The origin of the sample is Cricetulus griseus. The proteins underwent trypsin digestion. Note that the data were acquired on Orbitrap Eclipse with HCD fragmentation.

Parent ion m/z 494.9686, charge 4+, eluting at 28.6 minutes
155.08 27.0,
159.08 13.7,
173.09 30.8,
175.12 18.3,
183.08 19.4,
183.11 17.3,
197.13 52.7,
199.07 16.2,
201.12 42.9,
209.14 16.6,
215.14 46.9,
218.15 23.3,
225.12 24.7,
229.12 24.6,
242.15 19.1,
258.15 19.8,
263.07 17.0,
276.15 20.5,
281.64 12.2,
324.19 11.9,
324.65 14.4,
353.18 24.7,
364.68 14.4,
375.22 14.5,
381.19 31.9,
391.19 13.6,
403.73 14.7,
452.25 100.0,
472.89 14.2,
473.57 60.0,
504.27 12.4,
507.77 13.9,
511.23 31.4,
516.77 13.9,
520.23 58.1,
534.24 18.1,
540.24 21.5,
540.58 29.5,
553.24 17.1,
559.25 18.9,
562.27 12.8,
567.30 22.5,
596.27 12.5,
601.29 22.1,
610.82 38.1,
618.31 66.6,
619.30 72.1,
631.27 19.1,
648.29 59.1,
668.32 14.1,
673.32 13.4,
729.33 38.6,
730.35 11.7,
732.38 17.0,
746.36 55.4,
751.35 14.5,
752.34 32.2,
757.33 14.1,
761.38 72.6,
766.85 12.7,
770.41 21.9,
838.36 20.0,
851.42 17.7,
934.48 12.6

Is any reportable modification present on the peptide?
None to report.

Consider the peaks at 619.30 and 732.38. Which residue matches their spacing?
For a gap of 113.08, the match is leucine or isoleucine (L/I), with residue mass 113.08.

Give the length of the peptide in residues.
Its length is 18 residues.

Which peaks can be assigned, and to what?
mz,ion
173.09,a2
175.12,y1
183.08,b2-H2O
281.64,y4^2
472.89,y12^3
511.23,y13^3
540.24,y14^3
540.58,y14^3 M+1
559.25,y15^3
562.27,y4
601.29,y5-H2O
619.30,y5
732.38,y6
757.33,y13-H2O^2
838.36,y15^2
934.48,y8

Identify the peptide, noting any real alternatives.
EATGSDSEHETTLGSHYR
Chance of being right: 99%

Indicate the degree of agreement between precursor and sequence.
From the calculated m/z, 494.9700, an error of -2.8 ppm follows.